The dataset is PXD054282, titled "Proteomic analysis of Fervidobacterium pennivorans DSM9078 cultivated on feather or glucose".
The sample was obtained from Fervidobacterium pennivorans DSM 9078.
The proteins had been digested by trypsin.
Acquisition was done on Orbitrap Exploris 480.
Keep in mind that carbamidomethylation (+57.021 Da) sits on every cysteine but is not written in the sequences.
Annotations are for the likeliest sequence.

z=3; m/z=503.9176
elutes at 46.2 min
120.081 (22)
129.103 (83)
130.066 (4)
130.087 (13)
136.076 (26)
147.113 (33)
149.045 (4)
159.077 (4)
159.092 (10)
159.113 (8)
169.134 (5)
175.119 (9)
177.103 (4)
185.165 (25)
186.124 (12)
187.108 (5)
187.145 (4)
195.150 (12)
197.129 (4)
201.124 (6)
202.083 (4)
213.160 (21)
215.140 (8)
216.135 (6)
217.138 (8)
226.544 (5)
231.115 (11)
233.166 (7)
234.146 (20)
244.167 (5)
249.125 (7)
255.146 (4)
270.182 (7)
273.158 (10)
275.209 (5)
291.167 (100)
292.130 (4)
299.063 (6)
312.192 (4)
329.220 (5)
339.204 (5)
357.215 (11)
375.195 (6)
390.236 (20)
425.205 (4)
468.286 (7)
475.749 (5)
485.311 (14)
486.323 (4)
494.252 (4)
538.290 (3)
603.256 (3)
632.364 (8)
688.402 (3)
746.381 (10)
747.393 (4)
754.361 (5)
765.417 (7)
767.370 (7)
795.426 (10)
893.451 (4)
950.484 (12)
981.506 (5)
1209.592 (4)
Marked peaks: 147.113 (y1 +K); 275.209 (y2 +K); 632.364 (y5 +DEL); 795.426 (y6 +Y); 981.506 (y7 +W); 1209.592 (y10 +GGN); 187.108 (b2 +VS); 129.103 (y1-H2O); 130.087 (y1-NH3); 159.113 (a2); 273.158 (a3); 136.076 (immonium Y); 159.092 (immonium W)
Call: VSNGGNWYDELKK (0.99)
Monoisotopic mass: 1508.7260 Da
Precursor mass error: +3.3 ppm
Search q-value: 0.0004
Source protein: DUF3352 domain-containing protein (Ferpe_0476, H9UAS2)
Stretches of unproven order: V1-S2, G4-N6, D9-L11